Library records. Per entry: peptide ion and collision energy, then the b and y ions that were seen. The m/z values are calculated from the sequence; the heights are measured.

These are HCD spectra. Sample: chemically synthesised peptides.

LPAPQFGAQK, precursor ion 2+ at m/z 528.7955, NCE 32
147.11	67	y1+
211.14	41	b2+
282.18	14	b3+
388.21	89	y7++
403.23	11	y4+
423.73	12	y8++
472.25	36	y9++
550.30	29	y5+
678.36	10	y6+
775.41	100	y7+
846.45	43	y8+
910.48	6	b9+
943.50	22	y9+

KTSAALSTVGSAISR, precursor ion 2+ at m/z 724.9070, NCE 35
175.12	72	y1+
230.15	12	b2+
262.15	8	y2+
388.22	8	b4+
459.26	12	b5+
533.30	4	y5+
572.34	12	b6+
590.33	36	y6+
659.37	4	b7+
689.39	20	y7+
790.44	32	y8+
877.47	100	y9+
990.56	56	y10+
1061.59	44	y11+
1219.66	72	y13+
1320.71	28	y14+

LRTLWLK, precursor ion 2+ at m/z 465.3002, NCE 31
147.11	58	y1+
260.20	22	y2+
270.19	4	b2+
335.71	12	b5++
371.24	3	b3+
392.25	2	b6++
446.28	5	y3+
484.32	34	b4+
660.41	5	y5+
670.40	100	b5+
783.49	61	b6+

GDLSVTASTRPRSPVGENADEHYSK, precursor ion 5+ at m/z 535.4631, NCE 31
147.11	30	y1+
173.06	33	b2+
199.11	13	y3++
234.14	32	y2+
267.64	13	y4++
286.14	18	b3+
332.16	22	y5++
373.17	10	b4+
389.67	8	y6++
397.21	33	y3+
425.19	15	y7++
482.21	12	y8++
534.27	28	y4+
608.98	8	b18+++
621.33	7	b12++
644.33	3	b7+
663.31	27	y5+
701.01	13	y19+++
713.38	52	b14++
714.01	3	b21+++
734.69	100	y20+++
762.91	3	b15++
767.71	20	y21+++
778.34	45	y6+
796.72	47	y22+++
832.40	5	b9+
849.37	20	y7+
963.42	7	y8+

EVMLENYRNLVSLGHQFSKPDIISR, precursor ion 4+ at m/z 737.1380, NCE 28
175.12	5	y1+
229.12	36	b2+
262.15	2	y2+
350.70	12	y6++
360.16	9	b3+
375.24	5	y3+
443.24	4	y11+++
473.24	2	b4+
488.32	14	y4+
528.95	4	y14+++
575.27	4	b9++
595.83	5	y10++
603.35	4	y5+
631.81	4	b10++
664.36	12	y11++
689.72	5	y18+++
692.87	23	y12++
700.40	30	y6+
744.07	9	y19+++
749.41	9	y13++
782.09	25	y20+++
792.93	64	y14++
825.10	64	y21+++
842.46	21	y15++
862.80	55	y22+++
906.48	100	y23+++
915.53	11	y8+
939.50	2	y24+++
942.48	2	b16++
956.03	4	y17++
1062.59	12	y9+
1123.57	4	b19++
1149.54	2	b9+
1190.65	7	y10+
1262.62	2	b10+

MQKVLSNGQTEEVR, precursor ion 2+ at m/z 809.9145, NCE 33
175.12	12	y1+
260.11	63	b2+
274.19	18	y2+
388.20	19	b3+
403.23	7	y3+
487.27	58	b4+
532.27	4	y4+
600.35	16	b5+
633.32	7	y5+
680.36	36	y12++
687.39	3	b6+
744.39	4	y13++
761.38	4	y6+
818.40	23	y7+
932.44	22	y8+
1019.48	77	y9+
1132.56	100	y10+
1231.63	55	y11+
1359.72	22	y12+

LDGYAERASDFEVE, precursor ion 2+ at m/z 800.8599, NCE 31
148.06	38	y1+
229.12	32	b2+
247.13	56	y2+
286.14	13	b3+
403.20	6	b7++
449.20	3	b4+
539.74	9	b10++
613.28	7	b11++
677.80	15	b12++
805.38	10	b7+
876.42	5	b8+
952.44	4	y8+
963.45	9	b9+
1078.48	43	b10+
1081.48	7	y9+
1152.52	11	y10+
1225.55	23	b11+
1354.59	100	b12+
1372.60	15	y12+
1453.66	4	b13+
1487.63	4	y13+